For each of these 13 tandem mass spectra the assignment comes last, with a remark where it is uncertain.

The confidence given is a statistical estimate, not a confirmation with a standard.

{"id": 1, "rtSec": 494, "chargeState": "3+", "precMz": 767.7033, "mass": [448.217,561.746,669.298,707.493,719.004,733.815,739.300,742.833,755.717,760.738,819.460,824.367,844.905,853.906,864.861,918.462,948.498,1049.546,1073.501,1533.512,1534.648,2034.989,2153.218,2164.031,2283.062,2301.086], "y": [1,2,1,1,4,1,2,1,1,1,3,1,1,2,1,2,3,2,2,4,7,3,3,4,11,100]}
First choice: HEAEKPETSENTETSGK[Carbamidomethyl]IEK
Assignment confidence: long shot
Other possibilities: HEAEKPETSENTETSGKIE[Carbamidomethyl]K (long shot)
These differ only in where the modification sits.
Explained peaks (first sequence): 819.460 y(7), 844.905 y(15)-H2O(2+), 853.906 y(15)(2+), 948.498 y(8), 1049.546 y(9), 1073.501 y(19)-H2O(2+), 2034.989 y(18), 2164.031 y(19), 2301.086 prec

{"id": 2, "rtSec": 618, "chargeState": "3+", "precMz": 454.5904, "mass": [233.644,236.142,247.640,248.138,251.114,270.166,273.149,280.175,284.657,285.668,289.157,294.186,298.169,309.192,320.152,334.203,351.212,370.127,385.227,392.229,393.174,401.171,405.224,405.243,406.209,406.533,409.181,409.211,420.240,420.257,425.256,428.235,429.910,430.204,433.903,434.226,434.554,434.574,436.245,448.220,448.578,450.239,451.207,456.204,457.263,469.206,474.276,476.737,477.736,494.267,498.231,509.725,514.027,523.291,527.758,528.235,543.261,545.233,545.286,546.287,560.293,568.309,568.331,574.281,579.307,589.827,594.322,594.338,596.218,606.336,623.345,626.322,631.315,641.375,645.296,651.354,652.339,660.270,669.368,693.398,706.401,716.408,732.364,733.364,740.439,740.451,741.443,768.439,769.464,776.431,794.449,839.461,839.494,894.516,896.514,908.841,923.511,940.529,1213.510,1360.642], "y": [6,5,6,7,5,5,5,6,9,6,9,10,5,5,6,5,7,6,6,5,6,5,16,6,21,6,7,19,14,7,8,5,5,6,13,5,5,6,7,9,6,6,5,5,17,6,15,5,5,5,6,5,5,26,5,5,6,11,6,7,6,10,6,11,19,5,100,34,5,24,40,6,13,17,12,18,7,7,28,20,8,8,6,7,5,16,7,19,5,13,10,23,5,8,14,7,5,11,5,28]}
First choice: [Carbamidomethyl]-KRPETVATQFK
Assignment confidence: long shot
Other possibilities: K[Carbamidomethyl]RPETVATQFK (long shot); KRPE[Carbamidomethyl]TVATQFK (long shot)
These differ only in where the modification sits.
Explained peaks (first sequence): 289.157 y(5)-NH3(2+), 294.186 y(2), 405.224 y(3)-NH3, 420.240 b(7)(2+), 448.220 internal-ATQF, 448.578 prec-H2O(3+), 523.291 y(4), 568.331 b(4), 594.322 y(5), 641.375 a(5), 651.354 b(5)-H2O, 652.339 b(5)-NH3, 669.368 b(5), 693.398 y(6), 740.451 a(6), 768.439 b(6), 776.431 y(7)-H2O, 794.449 y(7), 839.461 b(7), 923.511 b(8)-NH3, 940.529 b(8)

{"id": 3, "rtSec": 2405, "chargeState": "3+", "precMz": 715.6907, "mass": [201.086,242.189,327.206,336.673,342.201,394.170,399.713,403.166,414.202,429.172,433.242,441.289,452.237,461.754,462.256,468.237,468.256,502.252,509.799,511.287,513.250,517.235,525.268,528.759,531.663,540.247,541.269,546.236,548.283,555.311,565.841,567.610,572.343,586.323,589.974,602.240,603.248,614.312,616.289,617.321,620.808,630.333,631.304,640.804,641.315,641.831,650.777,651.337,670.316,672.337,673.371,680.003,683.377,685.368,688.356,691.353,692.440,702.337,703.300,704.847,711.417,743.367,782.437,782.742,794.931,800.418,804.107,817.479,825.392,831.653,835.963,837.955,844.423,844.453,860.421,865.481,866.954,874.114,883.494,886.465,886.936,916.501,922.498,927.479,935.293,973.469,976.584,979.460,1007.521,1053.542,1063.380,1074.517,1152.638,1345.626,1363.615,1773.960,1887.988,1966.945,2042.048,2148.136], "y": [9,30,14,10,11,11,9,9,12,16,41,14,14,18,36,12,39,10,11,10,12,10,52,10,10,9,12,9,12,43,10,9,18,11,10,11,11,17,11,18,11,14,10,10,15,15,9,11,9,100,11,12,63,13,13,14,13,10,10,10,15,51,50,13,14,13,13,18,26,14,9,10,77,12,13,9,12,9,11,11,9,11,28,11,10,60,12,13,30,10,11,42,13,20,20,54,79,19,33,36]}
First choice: [Carbamidomethyl]-IVGLDQVTGMTETAFGSAYK
Assignment confidence: likely
Other possibilities: none
Explained peaks: 242.189 a(2), 327.206 b(3), 336.673 y(6)(2+), 414.202 y(8)-NH3(2+), 468.237 y(4), 525.268 y(5), 528.759 y(10)-H2O(2+), 555.311 b(5), 672.337 y(6), 683.377 b(6), 743.367 y(7), 782.437 b(7), 844.423 y(8), 865.481 b(8)-H2O, 883.494 b(8), 922.498 b(9)-H2O, 973.469 y(9), 979.460 y(19)-NH3(2+), 1053.542 b(10)-H2O, 1074.517 y(10), 1345.626 y(13)-H2O, 1363.615 y(13)

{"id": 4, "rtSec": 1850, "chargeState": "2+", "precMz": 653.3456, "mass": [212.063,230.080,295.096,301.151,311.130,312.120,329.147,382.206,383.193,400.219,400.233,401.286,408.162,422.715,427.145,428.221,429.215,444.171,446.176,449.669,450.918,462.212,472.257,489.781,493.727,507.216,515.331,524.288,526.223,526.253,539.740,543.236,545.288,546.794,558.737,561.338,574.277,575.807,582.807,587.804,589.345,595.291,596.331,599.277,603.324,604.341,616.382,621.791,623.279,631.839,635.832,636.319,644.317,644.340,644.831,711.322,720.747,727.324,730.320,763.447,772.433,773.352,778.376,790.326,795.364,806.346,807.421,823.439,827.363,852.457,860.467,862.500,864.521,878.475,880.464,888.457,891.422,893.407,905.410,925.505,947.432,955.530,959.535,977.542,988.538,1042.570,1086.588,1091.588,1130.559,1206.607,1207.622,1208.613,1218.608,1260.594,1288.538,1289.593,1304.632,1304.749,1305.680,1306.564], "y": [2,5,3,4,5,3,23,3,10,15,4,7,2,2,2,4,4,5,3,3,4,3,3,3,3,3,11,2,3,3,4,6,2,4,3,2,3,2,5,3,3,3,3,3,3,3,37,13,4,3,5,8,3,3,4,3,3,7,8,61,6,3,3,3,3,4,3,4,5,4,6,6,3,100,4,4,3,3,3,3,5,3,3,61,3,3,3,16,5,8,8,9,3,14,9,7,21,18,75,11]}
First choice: VN[Deamidated]NVDFTNIIR
Assignment confidence: very likely
Other possibilities: none
Molecular formula: C57H92N16O19 | Monoisotopic mass: 1304.6725 Da | Error: +3.2 ppm | Order not shown by the fragments: I9-R11
Explained peaks: 230.080 internal-N[Deamidated]N, 301.151 a(3), 311.130 b(3)-H2O, 312.120 b(3)-NH3, 329.147 b(3), 400.219 a(4), 401.286 y(3), 428.221 b(4), 444.171 internal-N[Deamidated]NVD, 515.331 y(4), 526.223 b(5)-NH3, 543.236 b(5), 595.291 y(10)-NH3(2+), 616.382 y(5), 644.340 prec-H2O(2+), 644.831 prec-NH3(2+), 763.447 y(6), 773.352 b(7)-H2O, 860.467 y(7)-H2O, 878.475 y(7), 905.410 b(8), 959.535 y(8)-H2O, 977.542 y(8), 1091.588 y(9), 1206.607 y(10), 1305.680 prec

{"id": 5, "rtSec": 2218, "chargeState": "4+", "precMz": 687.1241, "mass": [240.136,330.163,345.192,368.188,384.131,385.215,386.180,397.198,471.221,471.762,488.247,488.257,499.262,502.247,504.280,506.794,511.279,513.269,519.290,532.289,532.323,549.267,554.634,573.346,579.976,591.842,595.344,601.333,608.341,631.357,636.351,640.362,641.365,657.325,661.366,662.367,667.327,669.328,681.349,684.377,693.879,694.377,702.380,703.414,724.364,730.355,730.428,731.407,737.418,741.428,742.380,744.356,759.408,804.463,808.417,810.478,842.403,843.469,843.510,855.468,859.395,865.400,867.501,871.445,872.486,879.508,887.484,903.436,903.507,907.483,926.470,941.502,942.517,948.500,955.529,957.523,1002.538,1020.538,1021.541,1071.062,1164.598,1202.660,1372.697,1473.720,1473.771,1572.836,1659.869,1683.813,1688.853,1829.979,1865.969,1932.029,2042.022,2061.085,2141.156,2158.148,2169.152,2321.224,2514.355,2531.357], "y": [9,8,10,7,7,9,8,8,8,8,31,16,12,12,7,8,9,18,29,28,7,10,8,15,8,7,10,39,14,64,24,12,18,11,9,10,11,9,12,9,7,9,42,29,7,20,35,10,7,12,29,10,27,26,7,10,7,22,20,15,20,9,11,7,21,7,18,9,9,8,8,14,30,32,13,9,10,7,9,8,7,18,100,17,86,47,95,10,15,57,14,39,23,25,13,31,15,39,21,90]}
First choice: TIPLYNLTGLSVSN[Deamidated]GKDQLVVFHTK
Assignment confidence: very likely
Other possibilities: none
Molecular formula: C125H201N31O38 | Monoisotopic mass: 2744.4749 Da | Error: -2.8 ppm | Order not shown by the fragments: T1-I2, P3-L4, L7-T8, G9-S11, G15-Q18, H23-K25
Explained peaks: 368.188 y(3)-NH3, 385.215 y(3), 386.180 internal-FHT, 504.280 internal-LYNL, 532.289 y(4), 601.333 internal-PLYNL, 631.357 y(5), 636.351 y(11)(2+), 684.377 b(6)-H2O, 693.879 y(12)(2+), 694.377 y(12)(2+)+i, 702.380 b(6), 730.428 y(6), 843.510 y(7), 955.529 b(9)-H2O, 1071.062 y(20)-NH3(2+), 1473.771 y(13), 1572.836 y(14), 1829.979 y(17), 2141.156 y(20)-NH3, 2158.148 y(20), 2321.224 y(21), 2514.355 y(23)-NH3, 2531.357 y(23)

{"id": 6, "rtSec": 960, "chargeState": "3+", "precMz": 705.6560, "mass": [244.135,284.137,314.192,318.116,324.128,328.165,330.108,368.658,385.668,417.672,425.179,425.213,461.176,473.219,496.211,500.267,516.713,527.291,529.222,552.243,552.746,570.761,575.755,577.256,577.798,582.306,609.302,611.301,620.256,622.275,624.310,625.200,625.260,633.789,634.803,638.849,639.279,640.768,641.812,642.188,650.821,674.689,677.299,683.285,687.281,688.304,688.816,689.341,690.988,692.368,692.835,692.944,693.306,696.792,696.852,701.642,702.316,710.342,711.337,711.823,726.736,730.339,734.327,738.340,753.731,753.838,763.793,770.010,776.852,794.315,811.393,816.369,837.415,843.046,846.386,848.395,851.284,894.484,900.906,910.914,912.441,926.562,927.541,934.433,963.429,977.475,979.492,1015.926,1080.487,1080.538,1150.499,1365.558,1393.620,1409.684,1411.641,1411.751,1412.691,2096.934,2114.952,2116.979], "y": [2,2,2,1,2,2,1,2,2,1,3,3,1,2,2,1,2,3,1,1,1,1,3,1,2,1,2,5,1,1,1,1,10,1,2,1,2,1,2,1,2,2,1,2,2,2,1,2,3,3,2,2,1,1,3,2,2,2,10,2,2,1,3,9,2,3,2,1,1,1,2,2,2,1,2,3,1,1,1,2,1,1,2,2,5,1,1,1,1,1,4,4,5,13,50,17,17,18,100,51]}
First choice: TH[Carbamidomethyl]EAEIVEGENHTYC[Carbamidomethyl]IR
Assignment confidence: long shot
Other possibilities: THE[Carbamidomethyl]AEIVEGENHTYC[Carbamidomethyl]IR (long shot); [Carbamidomethyl]-THEAEIVEGENHTYC[Carbamidomethyl]IR (long shot)
These differ only in where the modification sits.
Explained peaks (first sequence): 425.179 b(3), 425.213 y(6)(2+), 473.219 y(7)-H2O(2+), 496.211 b(4), 611.301 y(4), 625.260 b(5), 633.789 b(11)(2+), 693.306 b(12)-H2O(2+), 702.316 b(12)(2+), 738.340 b(6), 837.415 b(7), 963.429 y(7), 2114.952 prec

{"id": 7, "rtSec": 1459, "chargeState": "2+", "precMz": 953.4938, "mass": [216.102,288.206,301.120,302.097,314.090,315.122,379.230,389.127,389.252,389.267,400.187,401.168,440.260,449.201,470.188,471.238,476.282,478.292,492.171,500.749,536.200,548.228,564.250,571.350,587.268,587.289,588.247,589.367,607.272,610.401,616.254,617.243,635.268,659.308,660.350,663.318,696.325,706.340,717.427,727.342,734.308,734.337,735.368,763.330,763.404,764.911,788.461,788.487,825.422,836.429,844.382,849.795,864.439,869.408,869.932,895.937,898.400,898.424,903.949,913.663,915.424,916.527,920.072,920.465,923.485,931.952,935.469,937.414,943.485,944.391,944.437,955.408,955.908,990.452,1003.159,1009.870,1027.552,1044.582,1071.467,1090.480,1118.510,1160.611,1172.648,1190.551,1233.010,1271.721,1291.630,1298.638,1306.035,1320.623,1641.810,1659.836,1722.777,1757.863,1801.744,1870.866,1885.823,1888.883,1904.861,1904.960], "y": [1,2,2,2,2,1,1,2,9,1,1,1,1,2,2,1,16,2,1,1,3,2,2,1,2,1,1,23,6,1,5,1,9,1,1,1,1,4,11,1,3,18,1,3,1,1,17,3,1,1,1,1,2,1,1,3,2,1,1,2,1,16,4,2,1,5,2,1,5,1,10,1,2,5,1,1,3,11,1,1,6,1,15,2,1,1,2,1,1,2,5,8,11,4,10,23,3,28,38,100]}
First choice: VFSDE[Carbamidomethyl]VQQQAQLSTIR
Assignment confidence: likely
Other possibilities: VFSD[Carbamidomethyl]EVQQQAQLSTIR (long shot)
These differ only in where the modification sits.
Explained peaks (first sequence): 288.206 y(2), 389.252 y(3), 401.168 internal-DE[Carbamidomethyl]V, 449.201 b(4), 476.282 y(4), 536.200 internal-FSDE[Carbamidomethyl], 571.350 y(5)-H2O, 589.367 y(5), 607.272 a(5), 635.268 b(5), 706.340 a(6), 717.427 y(6), 734.337 b(6), 788.461 y(7), 844.382 b(7)-H2O, 903.949 y(15)(2+), 916.527 y(8), 990.452 b(8), 1027.552 y(9)-NH3, 1044.582 y(9), 1118.510 b(9), 1172.648 y(10), 1271.721 y(11), 1641.810 y(14)-H2O, 1659.836 y(14)

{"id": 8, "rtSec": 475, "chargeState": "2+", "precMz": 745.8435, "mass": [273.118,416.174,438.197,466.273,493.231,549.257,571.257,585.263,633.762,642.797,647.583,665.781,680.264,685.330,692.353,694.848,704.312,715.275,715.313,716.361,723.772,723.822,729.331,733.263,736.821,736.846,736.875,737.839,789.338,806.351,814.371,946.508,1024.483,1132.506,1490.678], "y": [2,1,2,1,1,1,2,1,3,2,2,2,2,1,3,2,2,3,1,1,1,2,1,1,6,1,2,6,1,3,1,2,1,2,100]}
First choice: DLQGRDEQSE[Carbamidomethyl]EK
Assignment confidence: long shot
Other possibilities: DLQGRDEQSEE[Carbamidomethyl]K (long shot)
These differ only in where the modification sits.
Explained peaks (first sequence): 549.257 y(4), 685.330 b(6), 736.846 prec-H2O(2+), 789.338 y(6)-NH3, 806.351 y(6), 814.371 b(7), 1490.678 prec

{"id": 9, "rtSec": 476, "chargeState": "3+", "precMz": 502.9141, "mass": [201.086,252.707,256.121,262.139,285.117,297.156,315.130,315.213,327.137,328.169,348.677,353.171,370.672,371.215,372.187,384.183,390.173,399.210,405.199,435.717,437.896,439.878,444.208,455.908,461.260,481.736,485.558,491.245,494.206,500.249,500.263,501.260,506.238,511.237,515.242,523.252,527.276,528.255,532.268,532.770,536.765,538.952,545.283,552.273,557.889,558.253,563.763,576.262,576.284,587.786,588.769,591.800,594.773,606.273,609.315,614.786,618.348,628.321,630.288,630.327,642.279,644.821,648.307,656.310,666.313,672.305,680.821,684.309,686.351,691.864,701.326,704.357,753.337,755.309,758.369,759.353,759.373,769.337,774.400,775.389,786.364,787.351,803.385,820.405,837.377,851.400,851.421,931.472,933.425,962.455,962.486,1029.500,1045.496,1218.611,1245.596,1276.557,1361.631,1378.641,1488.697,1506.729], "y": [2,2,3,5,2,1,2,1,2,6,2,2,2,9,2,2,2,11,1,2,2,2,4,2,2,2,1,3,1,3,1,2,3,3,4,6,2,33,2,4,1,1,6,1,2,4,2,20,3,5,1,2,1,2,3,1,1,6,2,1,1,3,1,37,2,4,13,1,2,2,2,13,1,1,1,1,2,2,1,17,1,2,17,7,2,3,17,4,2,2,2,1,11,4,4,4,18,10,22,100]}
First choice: [Carbamidomethyl]-RNAEQFKDQADK
Assignment confidence: likely
Other possibilities: none
Explained peaks: 201.086 internal-AE, 256.121 b(4)-NH3(2+), 262.139 y(2), 315.130 internal-NAE, 328.169 b(2), 371.215 a(3), 372.187 internal-KDQ, 399.210 b(3), 444.208 y(4)-NH3, 481.736 y(8)-NH3(2+), 515.242 b(8)-NH3(2+), 528.255 b(4), 558.253 y(5)-H2O, 576.262 y(5), 587.786 b(9)(2+), 614.786 b(10)-NH3(2+), 656.310 b(5), 672.305 b(11)-NH3(2+), 680.821 b(11)(2+), 686.351 y(6)-H2O, 704.357 y(6), 775.389 a(6), 786.364 b(6)-NH3, 803.385 b(6), 851.421 y(7), 931.472 b(7), 962.455 y(8)-NH3, 1245.596 b(10), 1506.729 prec

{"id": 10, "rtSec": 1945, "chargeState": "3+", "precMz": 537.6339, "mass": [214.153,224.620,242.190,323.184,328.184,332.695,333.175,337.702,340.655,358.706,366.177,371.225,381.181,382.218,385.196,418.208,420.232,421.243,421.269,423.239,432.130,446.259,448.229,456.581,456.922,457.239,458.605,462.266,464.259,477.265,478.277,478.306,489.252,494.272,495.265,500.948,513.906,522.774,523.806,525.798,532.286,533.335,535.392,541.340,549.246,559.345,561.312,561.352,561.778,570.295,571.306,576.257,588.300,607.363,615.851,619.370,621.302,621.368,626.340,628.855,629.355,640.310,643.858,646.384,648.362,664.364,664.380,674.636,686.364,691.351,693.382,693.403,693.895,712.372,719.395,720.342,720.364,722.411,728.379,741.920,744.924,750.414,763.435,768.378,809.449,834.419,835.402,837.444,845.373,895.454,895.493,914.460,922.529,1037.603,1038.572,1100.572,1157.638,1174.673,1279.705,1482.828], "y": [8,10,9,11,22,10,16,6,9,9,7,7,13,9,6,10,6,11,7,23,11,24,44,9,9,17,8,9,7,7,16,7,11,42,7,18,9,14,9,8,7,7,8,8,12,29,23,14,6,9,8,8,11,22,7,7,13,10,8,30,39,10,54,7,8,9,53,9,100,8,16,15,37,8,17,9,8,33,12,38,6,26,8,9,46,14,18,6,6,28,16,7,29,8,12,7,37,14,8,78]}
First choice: GAPVGGHILSYLLE[Carbamidomethyl]K
Assignment confidence: toss-up
Other possibilities: GAPVGGHILSYLLEK[Carbamidomethyl] (long shot)
These differ only in where the modification sits.
Explained peaks (first sequence): 333.175 y(2), 446.259 y(3), 448.229 internal-PVGGH, 541.340 y(4)-H2O, 559.345 y(4), 561.312 internal-PVGGHI, 643.858 y(11)(2+), 693.403 y(12)(2+), 722.411 y(5), 741.920 y(13)(2+), 809.449 y(6), 922.529 y(7), 1482.828 y(13)

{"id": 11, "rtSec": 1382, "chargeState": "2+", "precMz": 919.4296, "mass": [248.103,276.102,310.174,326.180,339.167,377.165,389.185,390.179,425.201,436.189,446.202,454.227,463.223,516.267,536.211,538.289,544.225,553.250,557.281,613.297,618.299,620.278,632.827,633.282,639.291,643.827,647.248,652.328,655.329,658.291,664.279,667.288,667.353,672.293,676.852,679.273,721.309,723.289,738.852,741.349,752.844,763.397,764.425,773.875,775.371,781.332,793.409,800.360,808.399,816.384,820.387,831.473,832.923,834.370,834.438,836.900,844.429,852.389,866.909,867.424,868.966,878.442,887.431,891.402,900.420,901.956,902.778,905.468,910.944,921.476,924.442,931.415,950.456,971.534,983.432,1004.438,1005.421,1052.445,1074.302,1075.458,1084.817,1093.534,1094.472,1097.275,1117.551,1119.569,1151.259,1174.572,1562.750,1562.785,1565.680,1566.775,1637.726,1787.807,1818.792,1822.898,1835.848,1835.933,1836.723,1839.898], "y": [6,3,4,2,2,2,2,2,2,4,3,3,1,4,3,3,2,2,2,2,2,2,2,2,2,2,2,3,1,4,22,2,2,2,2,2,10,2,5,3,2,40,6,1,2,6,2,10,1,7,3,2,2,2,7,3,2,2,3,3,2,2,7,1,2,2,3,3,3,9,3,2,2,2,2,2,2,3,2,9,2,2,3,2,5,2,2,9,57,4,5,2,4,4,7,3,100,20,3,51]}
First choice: [Carbamidomethyl]-M[Oxidation]APYQGPDAAPGALDYK
Assignment confidence: likely
Other possibilities: none
Explained peaks: 248.103 a(2), 276.102 b(2), 310.174 y(2), 389.185 internal-PYQ, 425.201 y(3), 446.202 internal-PYQG, 454.227 internal-PGALD, 536.211 b(4), 538.289 y(4), 647.248 b(5)-NH3, 664.279 b(5), 721.309 b(6), 763.397 y(7), 808.399 y(16)-H2O(2+), 834.438 y(8), 887.431 prec-CH4SO(2+), 905.468 y(9), 1075.458 b(10), 1117.551 y(11), 1174.572 y(12), 1562.750 y(15)

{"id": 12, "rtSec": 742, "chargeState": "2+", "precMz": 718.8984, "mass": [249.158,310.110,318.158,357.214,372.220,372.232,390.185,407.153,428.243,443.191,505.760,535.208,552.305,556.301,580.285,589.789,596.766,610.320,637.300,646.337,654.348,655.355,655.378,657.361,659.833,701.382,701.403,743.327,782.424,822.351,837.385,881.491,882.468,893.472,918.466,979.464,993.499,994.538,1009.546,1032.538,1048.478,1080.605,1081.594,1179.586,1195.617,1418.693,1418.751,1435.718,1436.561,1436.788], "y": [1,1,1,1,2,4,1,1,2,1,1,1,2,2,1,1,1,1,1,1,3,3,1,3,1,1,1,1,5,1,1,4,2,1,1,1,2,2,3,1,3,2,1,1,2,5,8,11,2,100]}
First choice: KLDAQVQELH[Carbamidomethyl]AK
Assignment confidence: long shot
Other possibilities: KLDAQVQE[Carbamidomethyl]LHAK (long shot)
These differ only in where the modification sits.
Explained peaks (first sequence): 357.214 b(3), 428.243 b(4), 556.301 b(5), 589.789 y(10)-NH3(2+), 610.320 b(10)(2+), 646.337 y(11)-NH3(2+), 654.348 y(5), 655.378 b(6), 782.424 y(6), 881.491 y(7), 1009.546 y(8), 1195.617 y(10), 1436.788 prec

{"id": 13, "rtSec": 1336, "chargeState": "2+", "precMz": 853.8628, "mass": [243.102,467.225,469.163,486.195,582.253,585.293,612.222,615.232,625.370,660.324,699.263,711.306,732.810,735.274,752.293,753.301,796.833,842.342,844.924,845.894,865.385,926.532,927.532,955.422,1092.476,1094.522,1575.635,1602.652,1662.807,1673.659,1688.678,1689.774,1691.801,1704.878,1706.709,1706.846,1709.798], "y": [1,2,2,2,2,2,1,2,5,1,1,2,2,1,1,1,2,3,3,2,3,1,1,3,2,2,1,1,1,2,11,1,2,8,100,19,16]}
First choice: NQENEHLMEDYER
Assignment confidence: very likely
Other possibilities: none
Molecular formula: C69H103N21O28S | Monoisotopic mass: 1705.7002 Da | Error: +6.3 ppm | Termini: one end was not made by the enzyme | Order not shown by the fragments: E3-N4, Y11-R13
Explained peaks: 467.225 y(3), 469.163 b(4)-NH3, 486.195 b(4), 582.253 y(4), 615.232 b(5), 711.306 y(5), 732.810 y(11)(2+), 735.274 b(6)-NH3, 752.293 b(6), 796.833 y(12)(2+), 842.342 y(6), 865.385 b(7), 955.422 y(7), 1092.476 y(8), 1575.635 y(12)-NH3, 1706.709 prec

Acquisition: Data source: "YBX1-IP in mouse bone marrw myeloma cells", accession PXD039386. This sample is of Mus musculus origin. Protease used: trypsin. Instrument: Q Exactive HF; fragmentation: CID.